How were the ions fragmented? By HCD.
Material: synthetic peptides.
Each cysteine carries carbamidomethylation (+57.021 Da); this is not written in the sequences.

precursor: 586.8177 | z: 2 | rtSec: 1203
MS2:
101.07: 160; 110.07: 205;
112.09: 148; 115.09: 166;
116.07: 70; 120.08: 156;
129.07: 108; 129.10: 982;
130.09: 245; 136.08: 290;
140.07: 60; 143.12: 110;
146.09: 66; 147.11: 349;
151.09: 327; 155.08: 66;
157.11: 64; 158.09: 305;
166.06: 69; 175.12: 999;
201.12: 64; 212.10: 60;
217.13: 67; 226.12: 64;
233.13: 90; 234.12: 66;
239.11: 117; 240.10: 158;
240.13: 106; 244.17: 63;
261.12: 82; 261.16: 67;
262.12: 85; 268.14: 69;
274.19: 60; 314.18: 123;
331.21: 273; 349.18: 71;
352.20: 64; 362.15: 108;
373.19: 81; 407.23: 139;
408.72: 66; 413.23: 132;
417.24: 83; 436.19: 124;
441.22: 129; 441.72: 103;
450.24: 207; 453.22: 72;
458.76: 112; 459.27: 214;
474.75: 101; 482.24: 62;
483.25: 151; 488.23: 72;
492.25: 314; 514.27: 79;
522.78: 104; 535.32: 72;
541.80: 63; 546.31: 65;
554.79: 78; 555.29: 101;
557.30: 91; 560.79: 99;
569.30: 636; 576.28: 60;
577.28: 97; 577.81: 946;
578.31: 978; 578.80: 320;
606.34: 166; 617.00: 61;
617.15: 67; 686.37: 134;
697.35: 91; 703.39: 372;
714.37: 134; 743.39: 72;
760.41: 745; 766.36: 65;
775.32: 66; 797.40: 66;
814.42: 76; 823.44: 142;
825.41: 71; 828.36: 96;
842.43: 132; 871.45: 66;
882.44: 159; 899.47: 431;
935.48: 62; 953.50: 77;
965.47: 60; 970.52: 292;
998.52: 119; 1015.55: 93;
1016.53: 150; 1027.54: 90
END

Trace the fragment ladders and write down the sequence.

For precursor m/z 586.8177 and charge 2+: neutral mass 1171.621 Da.

The y ladder begins at 19.018 (water plus a proton) and is read from the C-terminus:
y1 175.12: +156.10 = R
y2 274.19: +99.07 = V
y3 331.21: +57.02 = G
y4 459.27: +128.06 = Q
y5 606.34: +147.07 = F
y6 703.39: +97.05 = P
y7 760.41: +57.02 = G
How far from the last y ion to MH+? 412.22 = a gap (residues unknown)

b ions: N-terminus first, starting mass one proton (1.007):
b ion 413.23: +412.22 = a gap (residues unknown)
b ion 714.37: +301.14 = a gap (residues unknown)
b ion 842.43: +128.06 = Q
b ion 998.52: +156.09 = perhaps R, or G + V (order unknown)
Step from the last b ion to MH+ less water: 156.10 = R

Putting the steps together: [412.22 Da]GPFQGVR. This is not a full sequence.

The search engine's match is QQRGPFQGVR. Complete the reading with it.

412.22: QQR, 412.218 by calculation
Total: 1171.621 Da calculated, 1171.621 Da from the precursor.

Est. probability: 99%
Peak labels:
175.12 → y1+ +R
274.19 → y2+ +V
331.21 → y3+ +G
459.27 → y4+ +Q
606.34 → y5+ +F
703.39 → y6+ +P
352.20 → y6++
760.41 → y7+ +G
458.76 → y8++ +R
413.23 → b3+ +QQR
714.37 → b6+ +GPF
842.43 → b7+ +Q
998.52 → b9+ +GV
157.11 → y1-H2O+
158.09 → y1-NH3+
314.18 → y3-NH3+
686.37 → y6-NH3+
450.24 → y8-NH3++
1027.54 → y9-NH3+
514.27 → y9-NH3++
239.11 → b2-H2O+
240.10 → b2-NH3+
453.22 → b4-NH3+
825.41 → b7-NH3+
441.22 → b8-H2O++
441.72 → b8-NH3++
101.07 → a1+
970.52 → a9+
577.81 → precursor-H2O++
578.31 → precursor-NH3++
155.08 → internal-GP
373.19 → internal-PFQ
112.09 → imm R-NH3
120.08 → imm F